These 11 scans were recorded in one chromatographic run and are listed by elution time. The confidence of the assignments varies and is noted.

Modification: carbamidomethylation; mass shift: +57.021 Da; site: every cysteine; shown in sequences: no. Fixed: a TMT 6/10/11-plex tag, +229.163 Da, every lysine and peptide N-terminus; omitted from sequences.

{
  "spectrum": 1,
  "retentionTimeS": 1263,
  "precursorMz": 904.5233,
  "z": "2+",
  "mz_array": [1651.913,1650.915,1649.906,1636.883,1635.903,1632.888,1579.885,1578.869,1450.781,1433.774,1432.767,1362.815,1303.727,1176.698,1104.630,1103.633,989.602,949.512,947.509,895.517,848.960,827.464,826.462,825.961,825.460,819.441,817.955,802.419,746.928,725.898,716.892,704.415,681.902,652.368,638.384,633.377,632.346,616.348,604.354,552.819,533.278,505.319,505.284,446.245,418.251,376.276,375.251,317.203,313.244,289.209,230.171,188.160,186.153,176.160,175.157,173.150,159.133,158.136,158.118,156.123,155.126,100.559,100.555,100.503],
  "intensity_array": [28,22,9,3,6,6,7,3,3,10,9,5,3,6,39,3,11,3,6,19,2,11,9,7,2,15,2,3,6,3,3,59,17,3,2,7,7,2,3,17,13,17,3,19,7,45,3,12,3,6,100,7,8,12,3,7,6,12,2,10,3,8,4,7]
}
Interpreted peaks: 376.276 = y1 +K, 505.319 = y2 +E, 633.377 = y3 +Q, 704.415 = y4 +A, 819.441 = y5 +D, 1176.698 = y6 +K, 638.384 = y7++ +V, 681.902 = y8++ +S, 317.203 = b1 +S, 446.245 = b2 +E, 533.278 = b3 +S, 632.346 = b4 +V, 989.602 = b5 +K, 1104.630 = b6 +D, 552.819 = b6++, 1303.727 = b8 +AQ, 652.368 = b8++, 1432.767 = b9 +E, 716.892 = b9++, 616.348 = y3-NH3, 802.419 = y5-NH3, 289.209 = a1, 418.251 = a2, 505.284 = a3, 604.354 = a4, 895.517 = precursor-H2O++, 230.171 = intact tag, 1433.774 = b9 isotope
Interpretation: SESVKDAQEK - confident, 99%

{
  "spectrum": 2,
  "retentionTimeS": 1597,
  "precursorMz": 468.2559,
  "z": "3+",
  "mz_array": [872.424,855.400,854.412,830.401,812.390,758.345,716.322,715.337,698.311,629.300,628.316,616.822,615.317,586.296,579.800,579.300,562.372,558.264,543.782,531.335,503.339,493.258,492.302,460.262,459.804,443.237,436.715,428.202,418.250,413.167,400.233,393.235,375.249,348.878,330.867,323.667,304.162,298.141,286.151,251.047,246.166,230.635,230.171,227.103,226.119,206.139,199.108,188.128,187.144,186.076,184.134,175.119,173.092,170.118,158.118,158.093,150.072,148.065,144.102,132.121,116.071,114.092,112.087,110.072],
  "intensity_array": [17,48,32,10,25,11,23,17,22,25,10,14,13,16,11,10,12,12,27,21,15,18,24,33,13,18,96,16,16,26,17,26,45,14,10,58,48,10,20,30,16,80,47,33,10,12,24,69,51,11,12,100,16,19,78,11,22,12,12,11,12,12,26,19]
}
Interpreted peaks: none made
Interpretation: no confident match

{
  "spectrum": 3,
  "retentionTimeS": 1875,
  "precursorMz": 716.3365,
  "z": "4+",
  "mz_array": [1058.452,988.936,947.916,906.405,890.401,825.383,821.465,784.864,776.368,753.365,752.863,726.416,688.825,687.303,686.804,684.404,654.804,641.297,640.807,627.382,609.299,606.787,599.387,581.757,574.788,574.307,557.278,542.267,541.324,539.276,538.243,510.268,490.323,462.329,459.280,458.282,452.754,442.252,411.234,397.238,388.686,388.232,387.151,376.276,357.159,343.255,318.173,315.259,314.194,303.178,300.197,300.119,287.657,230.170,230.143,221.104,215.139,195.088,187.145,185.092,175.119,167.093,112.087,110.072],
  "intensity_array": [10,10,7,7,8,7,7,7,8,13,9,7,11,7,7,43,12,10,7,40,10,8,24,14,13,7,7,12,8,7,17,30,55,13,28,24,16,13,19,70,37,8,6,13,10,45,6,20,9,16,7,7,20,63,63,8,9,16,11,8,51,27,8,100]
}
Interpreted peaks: 175.119 = y1 +R, 459.280 = y3 +QR, 230.143 = y3++, 574.307 = y4 +D, 287.657 = y4++, 776.368 = y6 +SD, 388.686 = y6++, 538.243 = y9++ +PSD, 581.757 = y10++ +S, 688.825 = y12++ +TI, 825.383 = y14++ +CL, 343.255 = b1 +L, 490.323 = b2 +F, 627.382 = b3 +H, 314.194 = b3++, 684.404 = b4 +G, 821.465 = b5 +H, 411.234 = b5++, 542.267 = b7++ +M(ox)D, 606.787 = b8++ +E, 686.804 = b9++ +C, 442.252 = y3-NH3, 557.278 = y4-NH3, 1058.452 = y9-NH3, 784.864 = b11-H2O++, 315.259 = a1, 462.329 = a2, 599.387 = a3, 167.093 = int. HG-CO, 185.092 = int. SP, 187.145 = int. LT-CO, 195.088 = int. HG, 215.139 = int. LT, 300.119 = int. PSD, 387.151 = int. SPSD, 110.072 = Imm-H, 112.087 = Imm-R-NH3, 230.170 = intact tag, 687.303 = b9++ isotope
Interpretation: LFHGHM(ox)DECLTISPSDSDDQRR as its M+1 isotope - confident, 99%

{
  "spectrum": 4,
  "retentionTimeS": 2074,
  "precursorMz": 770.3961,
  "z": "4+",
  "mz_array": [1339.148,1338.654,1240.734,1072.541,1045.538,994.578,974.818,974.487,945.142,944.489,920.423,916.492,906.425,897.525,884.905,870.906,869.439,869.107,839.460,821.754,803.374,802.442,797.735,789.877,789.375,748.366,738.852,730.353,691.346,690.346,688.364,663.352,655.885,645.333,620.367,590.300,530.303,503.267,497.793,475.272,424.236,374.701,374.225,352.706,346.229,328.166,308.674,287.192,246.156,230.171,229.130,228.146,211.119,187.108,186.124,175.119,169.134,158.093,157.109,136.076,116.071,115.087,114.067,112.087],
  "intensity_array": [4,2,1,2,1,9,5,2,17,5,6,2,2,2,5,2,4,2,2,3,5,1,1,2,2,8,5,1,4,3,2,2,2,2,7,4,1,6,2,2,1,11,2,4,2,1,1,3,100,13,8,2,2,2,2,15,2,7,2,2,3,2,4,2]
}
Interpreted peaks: 175.119 = y1 +R, 246.156 = y2 +A, 688.364 = y6, 620.367 = y9++ +PPK, 655.885 = y10++ +A, 287.192 = b1 +G, 374.225 = b2 +S, 503.267 = b3 +E, 590.300 = b4 +S, 691.346 = b5 +T, 748.366 = b6 +G, 944.489 = b8 +PV, 1045.538 = b9 +T, 738.852 = b12++ +CRD, 803.374 = b13++ +E, 884.905 = b14++ +Y, 920.423 = b15++ +A, 797.735 = b18+++ +PPK, 869.107 = b20+++ +AE(me), 945.142 = b22+++ +LD, 157.109 = y1-H2O, 158.093 = y1-NH3, 228.146 = y2-H2O, 229.130 = y2-NH3, 730.353 = b6-H2O, 346.229 = a2, 475.272 = a3, 663.352 = a5, 916.492 = a8, 897.525 = int. PKAE(me)LD, 112.087 = Imm-R-NH3, 136.076 = Imm-Y, 230.171 = intact tag, 869.439 = b20+++ isotope
Interpretation: GSESTGPVTCRDEYAPPKAE(me)LDAR - likely, 70%; else GSESTGPVTCRDEYAPPKAELD(me)AR - unlikely, 20%
The peaks do not settle the modification site.

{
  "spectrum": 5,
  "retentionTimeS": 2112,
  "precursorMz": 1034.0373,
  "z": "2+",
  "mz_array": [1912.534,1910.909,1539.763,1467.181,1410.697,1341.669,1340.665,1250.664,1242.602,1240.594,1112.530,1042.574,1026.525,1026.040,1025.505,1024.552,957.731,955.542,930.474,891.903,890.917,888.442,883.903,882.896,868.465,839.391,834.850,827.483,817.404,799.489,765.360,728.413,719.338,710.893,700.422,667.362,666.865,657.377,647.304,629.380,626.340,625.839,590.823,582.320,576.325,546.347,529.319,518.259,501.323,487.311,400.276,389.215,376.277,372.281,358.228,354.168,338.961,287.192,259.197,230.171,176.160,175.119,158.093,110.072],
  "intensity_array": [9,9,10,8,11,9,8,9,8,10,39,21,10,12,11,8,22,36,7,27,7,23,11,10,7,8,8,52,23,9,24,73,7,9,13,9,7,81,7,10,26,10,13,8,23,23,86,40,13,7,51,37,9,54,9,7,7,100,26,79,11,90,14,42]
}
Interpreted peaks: 175.119 = y1 +R, 389.215 = y3 +E(me)A, 518.259 = y4 +E, 647.304 = y5 +E, 817.404 = y7 +VA, 888.442 = y8 +A, 1025.505 = y9 +H, 1112.530 = y10 +S, 1240.594 = y11 +Q, 1410.697 = y13 +AV, 287.192 = b1 +G, 400.276 = b2 +I, 529.319 = b3 +E, 657.377 = b4 +Q, 728.413 = b5 +A, 827.483 = b6 +V, 955.542 = b7 +Q, 1042.574 = b8 +S, 1250.664 = b10 +HA, 625.839 = b10++, 710.893 = b12++ +VA, 158.093 = y1-NH3, 666.865 = b11-NH3++, 259.197 = a1, 372.281 = a2, 501.323 = a3, 629.380 = a4, 700.422 = a5, 799.489 = a6, 110.072 = Imm-H, 230.171 = intact tag, 667.362 = b11-NH3++ isotope
Interpretation: GIEQAVQSHAVAEEE(me)AR - likely, 80%; else GIEQAVQSHAVAEE(me)EAR - unlikely, 5%
The peaks do not settle the modification site.

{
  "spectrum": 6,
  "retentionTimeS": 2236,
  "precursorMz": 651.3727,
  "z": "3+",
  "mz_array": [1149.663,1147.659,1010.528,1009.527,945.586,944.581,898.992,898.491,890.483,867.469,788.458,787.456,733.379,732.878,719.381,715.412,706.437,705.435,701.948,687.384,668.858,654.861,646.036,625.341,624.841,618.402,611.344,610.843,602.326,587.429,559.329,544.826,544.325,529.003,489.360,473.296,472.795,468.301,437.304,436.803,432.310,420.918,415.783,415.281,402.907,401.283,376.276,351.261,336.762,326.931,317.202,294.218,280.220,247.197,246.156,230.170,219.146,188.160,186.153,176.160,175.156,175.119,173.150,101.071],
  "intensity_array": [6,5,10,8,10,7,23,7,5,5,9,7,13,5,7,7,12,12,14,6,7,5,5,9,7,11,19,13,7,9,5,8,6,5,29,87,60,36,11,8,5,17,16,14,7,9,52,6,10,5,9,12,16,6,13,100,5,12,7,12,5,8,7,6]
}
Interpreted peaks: 376.276 = y1 +K, 489.360 = y2 +L, 618.402 = y3 +E, 705.435 = y4 +S, 587.429 = b1 +K, 294.218 = b1++, 415.281 = b3++ +LE, 944.581 = b4 +D, 472.795 = b4++, 544.325 = b5++ +E(me), 230.170 = intact tag, 544.826 = b5++ isotope
Interpretation: KLEDE(me)CSELK - probable, 85%

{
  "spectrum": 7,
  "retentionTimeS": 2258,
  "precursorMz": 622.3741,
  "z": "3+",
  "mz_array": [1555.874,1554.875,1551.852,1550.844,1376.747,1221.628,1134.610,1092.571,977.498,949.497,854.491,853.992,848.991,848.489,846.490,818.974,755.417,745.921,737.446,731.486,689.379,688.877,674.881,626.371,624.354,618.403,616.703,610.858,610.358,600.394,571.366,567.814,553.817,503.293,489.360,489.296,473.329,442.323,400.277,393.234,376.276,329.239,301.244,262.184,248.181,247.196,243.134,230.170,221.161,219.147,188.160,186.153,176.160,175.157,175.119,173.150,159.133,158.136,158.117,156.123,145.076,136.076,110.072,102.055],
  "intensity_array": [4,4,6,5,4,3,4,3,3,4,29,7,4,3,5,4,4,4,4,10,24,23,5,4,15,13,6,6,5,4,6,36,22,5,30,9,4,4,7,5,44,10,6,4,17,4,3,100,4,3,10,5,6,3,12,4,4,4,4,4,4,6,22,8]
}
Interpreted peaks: 376.276 = y1 +K, 489.360 = y2 +L, 618.403 = y3 +E, 731.486 = y4 +L, 393.234 = b1 +Y, 503.293 = b5++, 1134.610 = b6 +E, 567.814 = b6++, 624.354 = b7++ +L, 1376.747 = b8 +E, 688.877 = b8++, 600.394 = y3-H2O, 102.055 = Imm-E, 136.076 = Imm-Y, 230.170 = intact tag, 689.379 = b8++ isotope
Interpretation: YKD(-h2o)GTELELK - possible, 60%; else YKDGT(-h2o)ELELK - unlikely, 25%
The peaks do not settle the modification site.

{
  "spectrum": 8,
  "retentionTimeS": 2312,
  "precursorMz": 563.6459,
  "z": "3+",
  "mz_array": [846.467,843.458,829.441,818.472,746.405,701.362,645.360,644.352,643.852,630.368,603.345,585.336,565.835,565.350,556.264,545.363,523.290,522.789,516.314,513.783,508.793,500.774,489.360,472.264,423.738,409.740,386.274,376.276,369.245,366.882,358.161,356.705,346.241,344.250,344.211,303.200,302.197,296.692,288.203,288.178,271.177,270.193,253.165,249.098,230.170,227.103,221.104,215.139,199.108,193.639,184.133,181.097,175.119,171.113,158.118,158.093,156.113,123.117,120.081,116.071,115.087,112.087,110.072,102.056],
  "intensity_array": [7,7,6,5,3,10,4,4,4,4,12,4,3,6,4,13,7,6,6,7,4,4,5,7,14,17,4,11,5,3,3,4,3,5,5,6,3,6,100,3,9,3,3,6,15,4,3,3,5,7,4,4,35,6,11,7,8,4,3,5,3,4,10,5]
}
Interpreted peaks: 175.119 = y1 +R, 288.203 = y2 +I, 645.360 = y5 +LED, 746.405 = y6 +T, 843.458 = y7 +P, 386.274 = b1 +R, 193.639 = b1++, 846.467 = b5, 423.738 = b5++, 472.264 = b6++ +P, 522.789 = b7++ +T, 643.852 = b9++ +LE, 701.362 = b10++ +D, 158.093 = y1-NH3, 270.193 = y2-H2O, 271.177 = y2-NH3, 516.314 = b2-NH3, 603.345 = b3-NH3, 829.441 = b5-NH3, 513.783 = b7-H2O++, 818.472 = a5, 171.113 = int. PT-CO, 181.097 = int. PT-H2O, 199.108 = int. PT, 215.139 = int. TL, 227.103 = int. PE, 358.161 = int. LED, 556.264 = int. PTLED, 102.056 = Imm-E, 112.087 = Imm-R-NH3, 120.081 = Imm-F, 230.170 = intact tag, 523.290 = b7++ isotope, 644.352 = b9++ isotope
Interpretation: RFSPEPTLEDIR - confident, 99%

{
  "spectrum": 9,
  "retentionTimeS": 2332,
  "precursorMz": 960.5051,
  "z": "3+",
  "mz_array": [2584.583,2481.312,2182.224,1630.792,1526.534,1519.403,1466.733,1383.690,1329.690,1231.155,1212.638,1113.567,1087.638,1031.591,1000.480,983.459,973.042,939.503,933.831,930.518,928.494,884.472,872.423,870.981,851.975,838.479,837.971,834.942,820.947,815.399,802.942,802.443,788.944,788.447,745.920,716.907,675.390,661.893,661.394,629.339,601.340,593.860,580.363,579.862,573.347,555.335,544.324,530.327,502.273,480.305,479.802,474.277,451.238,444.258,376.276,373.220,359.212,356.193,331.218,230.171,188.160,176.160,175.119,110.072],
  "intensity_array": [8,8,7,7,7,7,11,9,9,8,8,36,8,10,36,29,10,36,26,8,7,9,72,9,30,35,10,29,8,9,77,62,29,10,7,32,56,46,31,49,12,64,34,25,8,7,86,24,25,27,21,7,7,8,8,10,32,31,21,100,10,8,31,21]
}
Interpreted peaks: 175.119 = y1 +R, 373.220 = y3 +PT, 444.258 = y4 +A, 629.339 = y6 +GQ, 815.399 = y8 +GE, 872.423 = y9 +G, 1000.480 = y10 +Q, 1113.567 = y11 +I, 1212.638 = y12 +V, 1383.690 = y14 +GN, 359.212 = b1 +E, 502.273 = b2 +E(me), 601.340 = b3 +V, 479.802 = b4++ +K, 1087.638 = b5 +E, 544.324 = b5++, 593.860 = b6++ +V, 675.390 = b7++ +Y, 356.193 = y3-NH3, 983.459 = y10-NH3, 1466.733 = y15-CH4SO, 331.218 = a1, 474.277 = a2, 573.347 = a3, 230.171 = intact tag
Interpretation: EE(me)VKEVYM(ox)GNVIQGGEGQAPTR - probable, 90%

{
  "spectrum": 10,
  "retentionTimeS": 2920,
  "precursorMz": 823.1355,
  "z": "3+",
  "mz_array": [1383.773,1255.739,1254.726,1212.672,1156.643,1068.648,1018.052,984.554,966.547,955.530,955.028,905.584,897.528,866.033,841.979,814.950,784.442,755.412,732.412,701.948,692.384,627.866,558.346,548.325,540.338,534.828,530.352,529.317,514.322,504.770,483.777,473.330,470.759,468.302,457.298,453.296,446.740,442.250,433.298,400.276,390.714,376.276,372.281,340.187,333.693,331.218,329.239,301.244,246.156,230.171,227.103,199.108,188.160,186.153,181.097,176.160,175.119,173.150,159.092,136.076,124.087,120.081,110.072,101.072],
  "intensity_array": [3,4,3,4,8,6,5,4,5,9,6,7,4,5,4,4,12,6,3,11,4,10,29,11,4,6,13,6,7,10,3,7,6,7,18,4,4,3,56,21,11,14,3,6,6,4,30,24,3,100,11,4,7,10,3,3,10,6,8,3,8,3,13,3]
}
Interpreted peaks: 376.276 = y1 +K, 433.298 = y2 +G, 548.325 = y3 +D, 905.584 = y4 +K, 453.296 = y4++, 1068.648 = y5 +Y, 534.828 = y5++, 1254.726 = y6 +W, 627.866 = y6++, 1383.773 = y7 +E, 692.384 = y7++, 841.979 = y10++ +LSV, 955.028 = y12++ +PE, 329.239 = b1 +V, 400.276 = b2 +A, 457.298 = b3 +G, 558.346 = b4 +T, 784.442 = b6 +PE, 897.528 = b7 +L, 984.554 = b8 +S, 1212.672 = b10 +VE, 540.338 = b4-H2O, 966.547 = b8-H2O, 301.244 = a1, 372.281 = a2, 530.352 = a4, 181.097 = int. TP-H2O, 199.108 = int. TP, 227.103 = int. PE, 340.187 = int. PEL, 136.076 = Imm-Y, 159.092 = Imm-W, 230.171 = intact tag, 955.530 = y12++ isotope, 1255.739 = y6 isotope
Interpretation: VAGTPELSVEWYKDGK as its M+1 isotope - confident, 99%

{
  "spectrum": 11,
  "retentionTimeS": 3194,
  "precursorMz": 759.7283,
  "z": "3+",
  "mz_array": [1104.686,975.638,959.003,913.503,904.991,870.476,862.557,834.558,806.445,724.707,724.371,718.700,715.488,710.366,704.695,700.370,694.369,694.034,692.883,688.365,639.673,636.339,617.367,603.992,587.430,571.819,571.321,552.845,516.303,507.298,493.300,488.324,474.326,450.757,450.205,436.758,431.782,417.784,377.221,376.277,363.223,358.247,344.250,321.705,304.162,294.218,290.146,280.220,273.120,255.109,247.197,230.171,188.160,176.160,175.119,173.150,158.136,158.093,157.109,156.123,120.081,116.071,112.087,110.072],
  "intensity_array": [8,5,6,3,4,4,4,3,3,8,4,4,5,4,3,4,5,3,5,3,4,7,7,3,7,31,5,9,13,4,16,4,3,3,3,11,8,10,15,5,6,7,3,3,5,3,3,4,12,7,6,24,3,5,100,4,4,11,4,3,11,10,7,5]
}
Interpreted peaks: 175.119 = y1 +R, 290.146 = y2 +D, 587.430 = b1 +K, 294.218 = b1++, 715.488 = b2 +Q, 358.247 = b2++, 862.557 = b3 +F, 431.782 = b3++, 975.638 = b4 +L, 488.324 = b4++, 1104.686 = b5 +E, 552.845 = b5++, 636.339 = b6++ +E(ca), 692.883 = b7++ +L, 157.109 = y1-H2O, 158.093 = y1-NH3, 273.120 = y2-NH3, 834.558 = a3, 112.087 = Imm-R-NH3, 120.081 = Imm-F, 230.171 = intact tag
Interpretation: KQFLEELLTTQCDR plus a calcium ion in place of two protons (+37.947 Da), site not determined - probable, 90%

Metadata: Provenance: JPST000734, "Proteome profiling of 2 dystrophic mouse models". Source organism: Mus musculus. Muscle cryosections lysed in SDS, filter-aided digestion with trypsin, TMT10plex labelling, IPG-IEF pH 3.7-4.9 peptide fractionation; nanoLC C18 with DMSO/formic acid gradient, Q Exactive data-dependent top-5 HCD. Sample details: strain: C57BL/6 background; material: tibialis anterior muscle; health: mixed: healthy and Duchenne muscular dystrophy models; time: 16 weeks of age; multiplexed genotypes: wild type, mdx, mdx52 (3 mice each); fraction: IEF fraction 63. Enzyme: trypsin. Spectra were acquired by HCD fragmentation; the instrument was Q Exactive.